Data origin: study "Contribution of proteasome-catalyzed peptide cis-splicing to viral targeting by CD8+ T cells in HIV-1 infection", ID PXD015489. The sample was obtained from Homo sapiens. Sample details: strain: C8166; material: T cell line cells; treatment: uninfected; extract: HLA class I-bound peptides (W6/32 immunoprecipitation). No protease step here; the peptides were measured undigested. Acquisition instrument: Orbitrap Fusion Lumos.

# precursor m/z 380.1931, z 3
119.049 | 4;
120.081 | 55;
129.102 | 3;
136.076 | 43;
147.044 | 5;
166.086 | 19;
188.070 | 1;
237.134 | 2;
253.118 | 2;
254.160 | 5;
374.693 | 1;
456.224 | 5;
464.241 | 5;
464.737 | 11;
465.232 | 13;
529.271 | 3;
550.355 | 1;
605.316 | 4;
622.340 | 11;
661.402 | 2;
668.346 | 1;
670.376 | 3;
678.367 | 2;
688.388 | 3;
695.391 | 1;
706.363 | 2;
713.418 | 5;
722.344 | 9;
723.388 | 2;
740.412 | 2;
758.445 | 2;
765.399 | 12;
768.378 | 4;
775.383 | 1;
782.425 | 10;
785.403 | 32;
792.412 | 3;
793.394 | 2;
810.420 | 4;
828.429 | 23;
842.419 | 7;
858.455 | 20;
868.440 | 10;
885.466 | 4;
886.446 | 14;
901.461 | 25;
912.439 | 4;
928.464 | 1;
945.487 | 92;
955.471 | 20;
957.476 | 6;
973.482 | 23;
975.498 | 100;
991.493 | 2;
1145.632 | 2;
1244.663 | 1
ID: YPRPRDTSF (prob. 0.99)
PTMs: none
Precursor error: +0.7 ppm
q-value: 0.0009
Source protein: Ubiquinol-cytochrome c reductase complex assembly factor 2 (UQCC2, Q9BRT2)
Protein's organism: Homo sapiens
Fragment ions:
  166.086 y1
  253.118 y2
  722.344 y6
  975.498 y8
  670.376 b5
  785.403 b6
  886.446 b7
  973.482 b8
  768.378 b6-NH3
  868.440 b7-H2O
  955.471 b8-H2O
  858.455 a7
  945.487 a8
  254.160 internal PR
  622.340 internal PRPRD
  723.388 internal PRPRDT
  120.081 imm. F
  136.076 imm. Y